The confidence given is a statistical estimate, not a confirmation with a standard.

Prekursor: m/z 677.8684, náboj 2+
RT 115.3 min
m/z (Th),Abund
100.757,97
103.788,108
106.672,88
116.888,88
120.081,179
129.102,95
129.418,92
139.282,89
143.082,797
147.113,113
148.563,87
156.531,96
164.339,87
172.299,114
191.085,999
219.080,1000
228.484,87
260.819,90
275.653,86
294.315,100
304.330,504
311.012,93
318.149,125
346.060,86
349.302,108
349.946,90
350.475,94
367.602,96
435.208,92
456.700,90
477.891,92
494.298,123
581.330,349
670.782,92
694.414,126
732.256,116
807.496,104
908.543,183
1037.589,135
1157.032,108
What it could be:
  SMVETLLSSFLK, very strong, 99%
Monoisotopic mass: 1353.7214 Da; Error: +0.6 ppm; Bonds covered: 8 of 11; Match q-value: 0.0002; Residues the ladder does not order: S1-M2, S9-L11
Ion assignments: Imm-F at 120.081 | y1-H2O at 129.102 | y1 at 147.113 | a2 at 191.085 | b2 at 219.080 | b3 at 318.149 | y4 at 494.298 | y5 at 581.330 | y6 at 694.414 | y7 at 807.496 | y8 at 908.543 | y9 at 1037.589

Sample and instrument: Digestion enzyme: trypsin. Data were collected on Q Exactive.